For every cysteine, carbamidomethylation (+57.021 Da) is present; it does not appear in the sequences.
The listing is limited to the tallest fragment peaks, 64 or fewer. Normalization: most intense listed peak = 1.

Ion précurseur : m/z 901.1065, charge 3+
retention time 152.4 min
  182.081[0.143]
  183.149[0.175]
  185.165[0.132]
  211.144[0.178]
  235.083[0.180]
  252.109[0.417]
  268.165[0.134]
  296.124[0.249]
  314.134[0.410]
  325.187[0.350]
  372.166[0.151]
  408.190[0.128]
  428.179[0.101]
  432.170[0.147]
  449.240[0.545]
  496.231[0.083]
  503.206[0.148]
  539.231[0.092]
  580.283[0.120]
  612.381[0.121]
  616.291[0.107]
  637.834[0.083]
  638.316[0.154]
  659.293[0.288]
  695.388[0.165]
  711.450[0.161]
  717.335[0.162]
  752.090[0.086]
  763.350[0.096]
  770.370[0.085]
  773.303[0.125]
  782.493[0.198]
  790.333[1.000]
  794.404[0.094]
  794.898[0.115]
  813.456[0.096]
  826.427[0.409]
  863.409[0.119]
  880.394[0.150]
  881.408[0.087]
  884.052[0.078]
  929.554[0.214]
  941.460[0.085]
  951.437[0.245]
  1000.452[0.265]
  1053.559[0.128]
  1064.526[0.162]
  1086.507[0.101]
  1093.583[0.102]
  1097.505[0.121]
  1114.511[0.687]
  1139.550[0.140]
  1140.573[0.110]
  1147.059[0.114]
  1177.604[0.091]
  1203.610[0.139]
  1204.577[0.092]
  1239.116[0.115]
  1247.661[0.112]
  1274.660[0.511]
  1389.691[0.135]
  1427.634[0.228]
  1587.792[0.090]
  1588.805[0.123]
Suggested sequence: NHPFYMPLNPTDPLLAYHMPGLY
Certainty: firm
PTMs: none
Calculated monoisotopic mass: 2700.2869 Da
Explained intensity: 70%
Bond coverage: 15 of 22
Precursor neutral mass: 2700.298 Da
Fragment assignments: 790.33 b6; 1114.51 b9; 449.24 y4; 1274.66 y11; 252.11 b2; 314.13 internal PTD; 325.19 internal PLN; 659.29 b5; 296.12 internal PTD-18; 951.44 y8; 1427.63 b12; 235.08 b2-17; 211.14 internal PL; 183.15 internal PL-28; 695.39 internal PLLAYH; 717.34 y6; 1064.53 y9; 638.32 internal PLNPTD; 372.17 internal AYH; 880.39 y7; 503.21 internal AYHM; 432.17 internal YHM; 182.08 y1; 1389.69 y12; 268.17 internal PGL; 408.19 internal PFY; 773.30 b6-17; 1588.81 y14+i; 580.28 y5; 794.90 y14^2+i; 428.18 internal NPTD; 794.40 y14^2; 539.23 internal PFYM; 1177.60 y10; 1587.79 y14; 637.83 y11^2; 496.23 b4

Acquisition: Species sampled: Homo sapiens. Experimental condition: run type: fraction series; material: cell lysate tryptic digest; method: 2D SCX-RP UHPLC-MS/MS, long gradients; fraction: SCX 500 mM salt step. The spectra were recorded with HCD fragmentation.